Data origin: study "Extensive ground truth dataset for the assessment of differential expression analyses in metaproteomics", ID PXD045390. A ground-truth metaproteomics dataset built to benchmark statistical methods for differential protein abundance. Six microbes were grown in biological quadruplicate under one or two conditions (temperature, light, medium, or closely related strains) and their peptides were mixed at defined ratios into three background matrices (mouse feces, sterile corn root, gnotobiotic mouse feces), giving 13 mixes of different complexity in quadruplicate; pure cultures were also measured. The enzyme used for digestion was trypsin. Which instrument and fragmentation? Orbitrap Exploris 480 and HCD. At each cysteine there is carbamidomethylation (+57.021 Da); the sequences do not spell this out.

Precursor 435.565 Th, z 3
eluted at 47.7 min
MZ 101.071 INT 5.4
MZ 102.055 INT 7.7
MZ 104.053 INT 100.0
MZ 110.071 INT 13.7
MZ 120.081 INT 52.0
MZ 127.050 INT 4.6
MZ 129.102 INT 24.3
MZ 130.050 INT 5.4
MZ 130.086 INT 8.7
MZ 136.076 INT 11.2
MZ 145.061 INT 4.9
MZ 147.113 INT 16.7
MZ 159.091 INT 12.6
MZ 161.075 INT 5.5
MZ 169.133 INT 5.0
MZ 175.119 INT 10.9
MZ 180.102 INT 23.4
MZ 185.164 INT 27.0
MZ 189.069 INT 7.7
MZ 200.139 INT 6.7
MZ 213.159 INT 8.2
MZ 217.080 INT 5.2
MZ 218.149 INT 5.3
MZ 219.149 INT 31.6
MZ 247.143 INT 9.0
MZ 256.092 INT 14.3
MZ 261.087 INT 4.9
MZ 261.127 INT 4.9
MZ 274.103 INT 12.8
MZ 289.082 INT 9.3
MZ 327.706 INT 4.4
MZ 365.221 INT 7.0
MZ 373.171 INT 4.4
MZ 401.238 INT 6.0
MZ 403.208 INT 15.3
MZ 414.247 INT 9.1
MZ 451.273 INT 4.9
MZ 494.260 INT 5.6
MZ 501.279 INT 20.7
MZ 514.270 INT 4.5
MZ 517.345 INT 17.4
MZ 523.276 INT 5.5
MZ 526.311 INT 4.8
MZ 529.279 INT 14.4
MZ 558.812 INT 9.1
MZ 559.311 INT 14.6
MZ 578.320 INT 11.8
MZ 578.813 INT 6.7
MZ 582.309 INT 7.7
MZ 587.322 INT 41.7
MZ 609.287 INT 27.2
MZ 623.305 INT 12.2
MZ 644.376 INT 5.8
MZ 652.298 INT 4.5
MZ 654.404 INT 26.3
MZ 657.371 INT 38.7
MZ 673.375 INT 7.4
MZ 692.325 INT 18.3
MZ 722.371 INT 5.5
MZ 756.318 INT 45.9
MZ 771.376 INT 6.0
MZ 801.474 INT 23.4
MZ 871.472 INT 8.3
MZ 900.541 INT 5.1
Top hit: MGSEVFHTLRK [99%]
Elemental formula: C57H93N17O16S
Theoretical neutral mass: 1303.6707 Da
Backbone bonds with an ion: 7 of 10
Measured neutral mass: 1303.673 Da
Order not fixed by the main ion series: S3-E4, T8-R10
Peak annotations:
* 104.05 = immonium M
* 120.08 = immonium F
* 587.32 = y10²⁺
* 654.40 = y5
* 129.10 = y1-H2O
* 801.47 = y6
* 517.35 = y4
* 147.11 = y1
* 256.09 = internal GSE-H2O
* 110.07 = immonium H
* 274.10 = internal GSE
* 578.32 = y10-H2O²⁺
* 558.81 = y9²⁺
* 130.09 = y1-NH3
* 102.06 = immonium E
* 189.07 = b2
* 578.81 = y10-NH3²⁺
* 200.14 = y3-NH3²⁺
* 401.24 = y6²⁺
* 161.08 = a2
* 900.54 = y7
* 373.17 = internal GSEV
* 327.71 = y5²⁺
Looks chimeric with: IM(ox)DEFAK, charge 2, m/z 435.21; its peaks: y2 218.15, b2 261.13, y3 365.22, y4 494.26, y5 609.29, y6 756.32